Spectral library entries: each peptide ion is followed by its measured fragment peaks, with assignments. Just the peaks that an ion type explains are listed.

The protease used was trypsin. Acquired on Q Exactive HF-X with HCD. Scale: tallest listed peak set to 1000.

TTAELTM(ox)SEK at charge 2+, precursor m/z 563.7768
104.05		184 imm. M
129.10		759 y1-H2O
130.09		913 y1-NH3
147.12		436 y1
173.09		248 internal-TA
175.11		869 a2
185.09		623 b2-H2O
201.09		152 internal-AE
203.11		749 b2
256.13		473 b3-H2O
363.19		129 y3
403.19		129 b4
611.28		441 y5
660.36		179 y6-CH4SO
724.37		626 y6
789.41		168 y7-CH4SO
853.41		497 y7
860.45		405 y8-CH4SO
924.45		1000 y8
Chance of being right: 0.99